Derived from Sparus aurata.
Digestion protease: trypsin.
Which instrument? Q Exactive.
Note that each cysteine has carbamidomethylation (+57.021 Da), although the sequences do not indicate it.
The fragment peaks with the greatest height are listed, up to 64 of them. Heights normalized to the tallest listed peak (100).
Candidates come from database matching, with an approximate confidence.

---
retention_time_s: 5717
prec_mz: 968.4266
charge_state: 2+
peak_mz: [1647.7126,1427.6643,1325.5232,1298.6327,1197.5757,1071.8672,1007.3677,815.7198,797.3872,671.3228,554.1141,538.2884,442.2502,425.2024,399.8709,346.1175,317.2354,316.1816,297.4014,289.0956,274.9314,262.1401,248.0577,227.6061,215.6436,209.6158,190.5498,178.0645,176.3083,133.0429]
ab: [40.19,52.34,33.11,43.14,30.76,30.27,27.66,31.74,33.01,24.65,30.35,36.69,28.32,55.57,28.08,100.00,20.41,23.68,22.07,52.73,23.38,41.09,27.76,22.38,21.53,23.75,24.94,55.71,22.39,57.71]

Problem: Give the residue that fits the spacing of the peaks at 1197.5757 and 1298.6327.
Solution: A residue mass of 101.0477, that of threonine (T), matches the observed gap of 101.0570.

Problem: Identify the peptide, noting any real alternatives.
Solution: CQGYETSLAECVIYDK, probability 0.99

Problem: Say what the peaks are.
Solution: a1 = 133.0429; y2 = 262.1401; b2 = 289.0956; b3 = 346.1175; y3 = 425.2024; y4 = 538.2884; y6 = 797.3872; y10 = 1197.5757; y11 = 1298.6327; y12 = 1427.6643

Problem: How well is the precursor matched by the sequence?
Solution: Theoretical m/z = 968.4268, thus error = -0.2 ppm.

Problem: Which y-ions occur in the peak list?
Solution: y2, y3, y4, y6, y10, y11 and y12.

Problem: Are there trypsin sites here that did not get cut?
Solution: There are none.

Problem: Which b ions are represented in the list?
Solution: b2 and b3.